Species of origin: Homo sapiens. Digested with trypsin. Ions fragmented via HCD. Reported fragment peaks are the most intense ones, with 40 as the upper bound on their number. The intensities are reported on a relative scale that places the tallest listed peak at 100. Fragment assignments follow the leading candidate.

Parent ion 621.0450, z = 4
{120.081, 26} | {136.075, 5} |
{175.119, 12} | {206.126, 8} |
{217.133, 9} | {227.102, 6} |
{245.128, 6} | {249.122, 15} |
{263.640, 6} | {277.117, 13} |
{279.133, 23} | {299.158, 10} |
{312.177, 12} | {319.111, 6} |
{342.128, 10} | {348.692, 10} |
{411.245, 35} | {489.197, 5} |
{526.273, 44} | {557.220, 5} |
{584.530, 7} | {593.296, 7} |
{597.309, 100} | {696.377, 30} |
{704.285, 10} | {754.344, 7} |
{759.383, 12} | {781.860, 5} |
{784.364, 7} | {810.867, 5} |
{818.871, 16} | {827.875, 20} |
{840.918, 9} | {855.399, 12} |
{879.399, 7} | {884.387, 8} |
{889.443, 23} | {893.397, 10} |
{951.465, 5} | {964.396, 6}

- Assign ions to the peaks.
  y1+: 175.119
y2+: 312.177
y3+: 411.245
y3++: 206.126
y4+: 526.273
y4++: 263.640
y5+: 597.309
y5++: 299.158
y6+: 696.377
y6++: 348.692
y14++: 759.383
y15++: 840.918
y16++: 889.443
y16+++: 593.296
b2+: 245.128
b4+: 489.197
b7+: 704.285
b9+: 964.396
b15++: 784.364
b16++: 827.875
b17++: 893.397
b16-H2O++: 818.871
b17-H2O++: 884.387
a2+: 217.133
PE internal: 227.102
PED internal: 342.128
PEDGSA internal: 557.220
Imm-F: 120.081
Imm-Y: 136.075

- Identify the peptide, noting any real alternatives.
  FPEDGSAPYGARYVGSMVADVHR
Assignment confidence: firm, 99%

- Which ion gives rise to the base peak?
  The annotation at m/z 597.309 is y5+, which stands for the last 5 residues (ADVHR), charge 1+.

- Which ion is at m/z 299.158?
  m/z 299.158 is identified as y5++, representing the last 5 residues (ADVHR), charge 2+.